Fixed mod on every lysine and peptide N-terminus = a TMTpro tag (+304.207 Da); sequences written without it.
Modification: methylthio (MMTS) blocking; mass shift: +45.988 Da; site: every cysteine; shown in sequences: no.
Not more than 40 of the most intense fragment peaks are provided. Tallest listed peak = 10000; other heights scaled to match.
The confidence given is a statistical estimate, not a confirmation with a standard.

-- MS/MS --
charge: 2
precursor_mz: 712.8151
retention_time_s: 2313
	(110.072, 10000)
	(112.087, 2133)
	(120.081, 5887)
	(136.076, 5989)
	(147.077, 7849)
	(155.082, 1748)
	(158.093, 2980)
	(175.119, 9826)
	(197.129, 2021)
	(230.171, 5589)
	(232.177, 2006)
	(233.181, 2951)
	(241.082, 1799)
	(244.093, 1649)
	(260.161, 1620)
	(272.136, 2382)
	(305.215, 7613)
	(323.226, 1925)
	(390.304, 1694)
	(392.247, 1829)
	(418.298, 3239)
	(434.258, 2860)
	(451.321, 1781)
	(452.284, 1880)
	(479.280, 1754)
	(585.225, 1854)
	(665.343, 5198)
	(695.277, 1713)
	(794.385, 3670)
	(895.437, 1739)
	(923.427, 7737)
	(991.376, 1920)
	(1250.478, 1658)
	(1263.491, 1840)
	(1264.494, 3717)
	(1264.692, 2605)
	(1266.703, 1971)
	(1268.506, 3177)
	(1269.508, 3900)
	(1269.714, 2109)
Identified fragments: 112.087 immonium R-NH3, 120.081 immonium F, 136.076 immonium Y, 158.093 y1-NH3, 175.119 y1, 272.136 y2-NH3, 305.215 whole tag, 434.258 b1, 585.225 y4, 991.376 y7
Sequence: EYDQCFNR
How sure: 0.90
Runners-up: -
Chemical formula: C54[13C]7H90N14[15N]2O19S2
Error: -2.0 ppm
Cleavages seen: 3 of 7
Source protein: TP53-regulated inhibitor of apoptosis 1 (TRIAP1, O43715)
Location: 14-21
Order not fixed by the main ion series: Y2-Q4, C5-N7

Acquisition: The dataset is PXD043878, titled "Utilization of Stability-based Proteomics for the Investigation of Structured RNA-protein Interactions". The biological material was derived from Homo sapiens. The enzyme used for digestion was trypsin. The peptide ions were fragmented by HCD; the mass spectrometer was Orbitrap Exploris 480.